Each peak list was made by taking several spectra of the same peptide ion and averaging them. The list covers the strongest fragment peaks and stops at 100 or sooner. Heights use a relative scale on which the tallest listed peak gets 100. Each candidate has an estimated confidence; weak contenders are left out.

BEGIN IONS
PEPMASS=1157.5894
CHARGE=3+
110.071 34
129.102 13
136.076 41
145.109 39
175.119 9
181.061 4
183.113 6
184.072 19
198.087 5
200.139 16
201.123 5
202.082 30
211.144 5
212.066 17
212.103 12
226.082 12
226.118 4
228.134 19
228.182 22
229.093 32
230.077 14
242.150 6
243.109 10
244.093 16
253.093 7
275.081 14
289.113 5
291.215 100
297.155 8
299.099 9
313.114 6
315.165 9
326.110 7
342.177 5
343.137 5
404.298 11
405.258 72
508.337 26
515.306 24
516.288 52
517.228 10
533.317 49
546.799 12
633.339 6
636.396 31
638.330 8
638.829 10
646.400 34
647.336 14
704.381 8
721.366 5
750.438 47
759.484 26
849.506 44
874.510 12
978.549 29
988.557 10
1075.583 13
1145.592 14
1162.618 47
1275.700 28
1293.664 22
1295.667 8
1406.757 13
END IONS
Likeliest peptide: (itraq4)-IHLQNVENSNIC(cam)NNSSNIISSNDLIQNK(itraq4)
Probability: 99%
Calculated monoisotopic mass: 3469.7463 Da | Explained intensity: 82% | Bonds covered: 18 of 27 | Order taken from the database: I1-L3, S9-N10, C12-I18
Peak labels: y1+ = 291.22 | y2+ = 405.26 | y3-NH3+ = 516.29 | y3+ = 533.32 | b5+ = 750.44 | y9+ = 1162.62 | b6+ = 849.51 | cleaved tag = 145.11 | y4+ = 646.40 | immonium H = 110.07 | internal NN = 229.09 | b4+ = 636.40 | internal NS = 202.08 | b7+ = 978.55 | y10+ = 1275.70 | b3+ = 508.34 | y5+ = 759.48 | y3-H2O+ = 515.31 | b10+ = 1293.66 | internal NI = 228.13 | internal NS-H2O = 184.07 | internal EN = 244.09 | internal NI-CO = 200.14 | internal ND = 230.08 | internal C(cam)N = 275.08 | b10++ = 647.34 | y9-NH3+ = 1145.59 | b11+ = 1406.76 | y8+ = 1075.58 | internal EN-H2O = 226.08 | y6+ = 874.51 | b8++ = 546.80 | y7+ = 988.56 | b10-NH3++ = 638.83 | internal QN = 243.11 | internal SNI = 315.17 | internal SNI-H2O = 297.16 | internal IS-H2O = 183.11 | internal LQ = 242.15 | internal NSS = 289.11 | internal QNV = 342.18 | internal IS = 201.12

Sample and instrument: Sample origin: Plasmodium falciparum. For these spectra the fragmentation method was HCD.